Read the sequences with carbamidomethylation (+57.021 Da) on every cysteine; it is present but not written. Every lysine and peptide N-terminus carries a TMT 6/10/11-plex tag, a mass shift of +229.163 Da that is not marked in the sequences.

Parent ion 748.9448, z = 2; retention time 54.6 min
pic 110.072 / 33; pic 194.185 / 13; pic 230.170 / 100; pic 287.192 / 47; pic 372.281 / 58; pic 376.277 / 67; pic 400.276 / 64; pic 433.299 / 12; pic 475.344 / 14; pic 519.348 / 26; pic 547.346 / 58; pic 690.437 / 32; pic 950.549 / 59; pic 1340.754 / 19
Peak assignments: cleaved tag at 230.170; y1 at 376.277; b2 at 400.276; y6 at 950.549; b3 at 547.346; a2 at 372.281; b1 at 287.192; y4 at 690.437; a3 at 519.348; y2 at 475.344
Assignment: GLFPYNTVK
Confidence: 99%
Precursor error: -3.6 ppm
Backbone bonds with an ion: 6 of 8
Species: Danio rerio
Neutral mass: 1495.875 Da
Order not shown by the fragments: P4-Y5, N6-T7

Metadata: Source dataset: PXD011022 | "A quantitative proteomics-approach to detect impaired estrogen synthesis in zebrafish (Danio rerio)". This one is from Danio rerio. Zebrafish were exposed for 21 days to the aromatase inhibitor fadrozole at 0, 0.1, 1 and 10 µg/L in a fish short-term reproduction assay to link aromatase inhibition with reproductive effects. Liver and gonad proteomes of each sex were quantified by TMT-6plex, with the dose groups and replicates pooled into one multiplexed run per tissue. Recorded for this sample: material: liver; time: 21 days exposure. Proteins were digested with trypsin. Run on Q Exactive.